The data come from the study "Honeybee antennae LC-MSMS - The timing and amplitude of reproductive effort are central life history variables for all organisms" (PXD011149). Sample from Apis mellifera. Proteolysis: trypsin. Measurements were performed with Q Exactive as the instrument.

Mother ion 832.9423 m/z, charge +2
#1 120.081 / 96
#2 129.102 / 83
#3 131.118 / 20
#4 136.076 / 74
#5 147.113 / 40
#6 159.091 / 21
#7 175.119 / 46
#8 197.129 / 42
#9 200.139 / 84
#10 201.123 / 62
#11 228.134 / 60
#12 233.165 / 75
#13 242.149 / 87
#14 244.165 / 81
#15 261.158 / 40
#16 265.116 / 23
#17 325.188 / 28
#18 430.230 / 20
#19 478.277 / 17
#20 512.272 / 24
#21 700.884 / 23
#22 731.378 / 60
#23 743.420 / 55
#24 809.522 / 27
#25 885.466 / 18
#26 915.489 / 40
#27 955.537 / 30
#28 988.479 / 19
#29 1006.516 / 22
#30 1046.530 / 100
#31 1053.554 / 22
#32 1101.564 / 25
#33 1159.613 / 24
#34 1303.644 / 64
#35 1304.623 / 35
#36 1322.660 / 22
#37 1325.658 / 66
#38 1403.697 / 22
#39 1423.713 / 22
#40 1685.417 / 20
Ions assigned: 147.113 is y1+; 244.165 is y2+; 430.230 is y4+; 731.378 is y7+; 915.489 is y9+; 1046.530 is y10+; 1159.613 is y11+; 1322.660 is y12+; 1423.713 is y13+; 242.149 is b2+; 129.102 is y1-H2O+; 325.188 is b3-H2O+; 1403.697 is b13-H2O+; 136.076 is Y immonium
Proposed peptides: {"IQTYIMALGMIGEPK": 0.99}
Modified residues: none
Molecular formula: C75H125N17O21S2
Theoretical neutral mass: 1663.8677 Da
Error: +1.4 ppm
Explained intensity: 40%
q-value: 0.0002
From protein: Vitellogenin (Vg, Q868N5)
Species: Apis mellifera